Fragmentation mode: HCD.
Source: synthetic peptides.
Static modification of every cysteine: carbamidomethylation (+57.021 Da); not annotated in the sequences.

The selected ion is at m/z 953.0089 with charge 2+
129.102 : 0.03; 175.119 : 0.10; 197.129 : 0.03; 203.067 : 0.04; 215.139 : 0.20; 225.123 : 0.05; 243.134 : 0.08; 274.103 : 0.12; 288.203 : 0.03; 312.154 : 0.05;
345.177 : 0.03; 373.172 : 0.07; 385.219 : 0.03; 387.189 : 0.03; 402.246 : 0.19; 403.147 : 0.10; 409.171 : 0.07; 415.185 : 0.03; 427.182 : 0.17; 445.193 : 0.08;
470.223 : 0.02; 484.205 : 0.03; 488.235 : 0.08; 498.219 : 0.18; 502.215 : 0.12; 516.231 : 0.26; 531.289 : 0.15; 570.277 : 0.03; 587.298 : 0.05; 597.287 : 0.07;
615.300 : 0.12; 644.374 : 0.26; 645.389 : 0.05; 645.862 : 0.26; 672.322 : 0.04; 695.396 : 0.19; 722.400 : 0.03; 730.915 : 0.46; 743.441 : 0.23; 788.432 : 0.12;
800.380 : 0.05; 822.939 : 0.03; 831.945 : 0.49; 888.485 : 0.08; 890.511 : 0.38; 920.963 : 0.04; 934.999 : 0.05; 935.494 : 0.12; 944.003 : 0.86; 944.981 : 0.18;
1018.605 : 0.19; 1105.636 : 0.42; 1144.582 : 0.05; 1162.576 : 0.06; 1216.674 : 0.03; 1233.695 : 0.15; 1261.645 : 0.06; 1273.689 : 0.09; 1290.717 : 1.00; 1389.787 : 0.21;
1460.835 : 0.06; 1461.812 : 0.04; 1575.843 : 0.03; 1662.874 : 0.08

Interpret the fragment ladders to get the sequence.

The precursor appears at m/z 953.0089 with charge 2+; its neutral mass is 1904.003 Da.

From the C-terminus, the y series, with water plus one proton (19.018) as its origin:
y1 175.119: +156.101 = R
y2 288.203: +113.084 = L/I
y3 402.246: +114.043 = N
y4 531.289: +129.043 = E
y5 644.374: +113.085 = L/I
y6 743.441: +99.067 = V
y7 890.511: +147.070 = F
y8 1018.605: +128.094 = K
y9 1105.636: +87.031 = S
y10 1233.695: +128.059 = Q
y11 1290.717: +57.022 = G
y12 1389.787: +99.070 = V
y13 1460.835: +71.048 = A
y14 1575.843: +115.008 = D
y15 1662.874: +87.031 = S
Subtracting the last y ion from MH+: 242.14 = a gap that fits E + L/I, or K + N (order open)

b series read N-terminus first; origin at a proton (1.007):
b2 243.134: +242.127 = a gap that fits E + L/I, or K + N (order open)
b4 445.193: +202.059 = a gap that fits A + M, or D + S (order open)
b5 516.231: +71.038 = A
b6 615.300: +99.069 = V
b7 672.322: +57.022 = G
b8 800.380: +128.058 = Q
b ion 1162.576: +362.196 = a gap of unknown composition
b ion 1261.645: +99.069 = V

Result: [242.127]SDAVGQSKFVLENLR, incomplete where a mass is shown. I and L are not distinguished.

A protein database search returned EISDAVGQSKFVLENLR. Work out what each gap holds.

EI accounts for the 242.127 gap (calc. 242.127).
Calculated mass 1904.000 Da; observed 1904.003 Da.

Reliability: confident
Labelled peaks: y(1) (175.12), internal-SD (203.07), a(2) (215.14), b(2)-18 (225.12), b(2) (243.13), internal-SDA (274.10), y(2) (288.20), b(3)-18 (312.15), internal-SDAV (373.17), y(3)-17 (385.22), internal-ISDA (387.19), y(3) (402.25), b(4)-18 (427.18), b(4) (445.19), a(5) (488.24), b(5)-18 (498.22), b(5) (516.23), y(4) (531.29), b(6)-18 (597.29), b(6) (615.30), y(5) (644.37), y(11)(2+) (645.86), b(7) (672.32), y(12)(2+) (695.40), y(13)-17(2+) (722.40), y(13)(2+) (730.92), y(6) (743.44), y(14)(2+) (788.43), b(8) (800.38), y(15)-18(2+) (822.94), y(15)(2+) (831.95), y(16)(2+) (888.49), y(7) (890.51), parent-18(2+) (944.00), y(8) (1018.61), y(9) (1105.64), b(11) (1162.58), y(10)-17 (1216.67), y(10) (1233.70), b(12) (1261.65), y(11)-17 (1273.69), y(11) (1290.72), y(12) (1389.79), y(13) (1460.84), y(14) (1575.84), y(15) (1662.87)